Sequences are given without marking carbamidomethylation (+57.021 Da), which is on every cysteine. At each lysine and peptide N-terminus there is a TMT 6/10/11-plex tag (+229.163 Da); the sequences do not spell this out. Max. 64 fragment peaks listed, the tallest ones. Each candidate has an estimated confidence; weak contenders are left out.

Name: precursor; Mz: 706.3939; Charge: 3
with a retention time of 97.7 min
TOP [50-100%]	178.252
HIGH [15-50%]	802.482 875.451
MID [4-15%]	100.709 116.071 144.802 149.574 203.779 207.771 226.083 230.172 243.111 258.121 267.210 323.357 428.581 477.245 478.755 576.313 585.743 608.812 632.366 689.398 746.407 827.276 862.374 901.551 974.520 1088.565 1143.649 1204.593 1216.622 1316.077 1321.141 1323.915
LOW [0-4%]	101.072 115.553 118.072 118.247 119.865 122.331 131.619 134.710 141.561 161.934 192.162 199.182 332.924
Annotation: y8 (802.48), b5 (875.45), b6 (974.52), y5 (477.25), y6 (576.31), b4 (746.41), b3 (632.37), y7 (689.40), b7 (1088.57), y9 (901.55), intact tag (230.17), y11 (1143.65), b8 (1216.62), imm(Q) (101.07)
Candidate peptides: {"LSW[+15.9949]NEVNQVILVGGSTR": "70%"}

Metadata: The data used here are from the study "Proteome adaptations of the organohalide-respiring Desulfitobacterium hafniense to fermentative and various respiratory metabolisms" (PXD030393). Source species: Desulfitobacterium hafniense DCB-2. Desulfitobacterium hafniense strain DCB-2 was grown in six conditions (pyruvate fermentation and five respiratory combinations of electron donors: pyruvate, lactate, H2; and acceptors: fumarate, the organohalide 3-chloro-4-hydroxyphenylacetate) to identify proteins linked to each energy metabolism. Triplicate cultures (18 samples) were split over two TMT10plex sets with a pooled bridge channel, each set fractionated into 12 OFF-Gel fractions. Experimental condition: strain: DCB-2; material: cells; extract: OFF-Gel peptide fraction; fraction: 08. For digestion, trypsin was used. Spectra from Orbitrap Fusion Lumos, fragmentation method HCD.